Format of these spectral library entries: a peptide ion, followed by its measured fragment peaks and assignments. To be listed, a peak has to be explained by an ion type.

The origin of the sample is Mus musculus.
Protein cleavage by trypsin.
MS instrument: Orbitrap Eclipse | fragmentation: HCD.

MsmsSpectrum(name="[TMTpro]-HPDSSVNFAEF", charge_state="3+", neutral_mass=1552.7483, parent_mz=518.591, mzs=[120.081, 166.086, 173.092, 201.087, 213.087, 234.124, 262.119, 277.119, 300.119, 305.215, 327.680, 362.191, 371.196, 387.151, 405.707, 414.279, 414.712, 442.273, 455.241, 464.247, 512.263, 512.755, 521.268, 585.797, 586.289, 594.802, 600.263, 654.353, 741.385, 810.406, 828.417, 899.489, 909.475, 927.485, 1041.528], intensities=[67, 33, 2, 4, 2, 3, 3, 25, 3, 4, 19, 7, 17, 2, 59, 9, 42, 49, 40, 22, 8, 2, 100, 2, 2, 23, 7, 7, 3, 5, 6, 2, 3, 5, 8], label=["immonium F", "y1", "internal AE-CO", "internal AE", "internal PD", "internal NF-CO", "internal NF", "y2-H2O", "internal PDS", "whole tag", "b3²⁺", "b4-H2O²⁺", "b4²⁺", "internal PDSS", "b5-H2O²⁺", "a1", "b5²⁺", "b1", "b6-H2O²⁺", "b6²⁺", "b7-H2O²⁺", "b7-NH3²⁺", "b7²⁺", "b8-H2O²⁺", "b8-NH3²⁺", "b8²⁺", "internal PDSSVN", "b3", "b4", "b5-H2O", "b5", "a6", "b6-H2O", "b6", "b7"])
Chance of being right: 99%

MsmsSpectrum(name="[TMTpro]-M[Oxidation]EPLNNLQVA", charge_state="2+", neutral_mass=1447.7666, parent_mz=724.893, mzs=[189.123, 299.171, 305.214, 325.187, 342.177, 439.230, 452.250, 517.294, 552.314, 553.298, 581.292, 678.343, 727.432, 763.433, 791.430, 841.475, 905.472, 955.517, 1002.489, 1019.516, 1068.601, 1104.606, 1132.599], intensities=[5, 11, 10, 10, 8, 9, 21, 21, 6, 5, 100, 5, 13, 14, 51, 9, 29, 17, 8, 57, 6, 5, 16], label=["y2", "y3-H2O", "whole tag", "internal PLN", "internal LNN", "internal PLNN", "b1", "b2-CH4SO", "internal PLNNL", "a2", "b2", "b3", "b4-CH4SO", "a4", "b4", "b5-CH4SO", "b5", "b6-CH4SO", "b6-NH3", "b6", "b7-CH4SO", "a7", "b7"])
Chance of being right: 99%

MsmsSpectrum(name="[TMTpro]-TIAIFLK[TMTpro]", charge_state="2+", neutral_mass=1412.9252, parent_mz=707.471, mzs=[305.215, 406.263, 451.320, 491.352, 519.347, 562.389, 564.404, 590.383, 675.472, 703.468, 711.472, 822.542, 824.558, 850.537, 895.591, 963.619, 1008.679], intensities=[19, 46, 61, 6, 50, 11, 41, 100, 13, 80, 78, 13, 26, 68, 21, 28, 19], label=["whole tag", "b1", "y1", "a2", "b2", "a3", "y2", "b3", "a4", "b4", "y3", "a5", "y4", "b5", "y5", "b6", "y6"])
Chance of being right: 99%

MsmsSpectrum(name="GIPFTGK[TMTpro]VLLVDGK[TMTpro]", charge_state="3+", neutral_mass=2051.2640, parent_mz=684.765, mzs=[120.081, 143.118, 305.215, 328.166, 346.176, 403.198, 451.320, 490.331, 508.342, 589.400, 591.379, 623.369, 690.447, 702.484, 722.437, 738.448, 769.002, 819.525, 820.029, 835.519, 948.604, 1047.666], intensities=[15, 29, 36, 9, 22, 7, 46, 21, 100, 30, 48, 96, 33, 16, 92, 14, 16, 11, 20, 79, 41, 11], label=["immonium F", "a2", "whole tag", "internal PFT-H2O", "internal PFT", "internal PFTG", "y1", "y2-H2O", "y2", "internal GK[TMTpro]V", "internal TGK[TMTpro]", "y3", "internal TGK[TMTpro]V", "internal GK[TMTpro]VL", "y4", "internal FTGK[TMTpro]", "y9²⁺", "y10²⁺", "y10²⁺+i", "y5", "y6", "y7"])
Chance of being right: 99%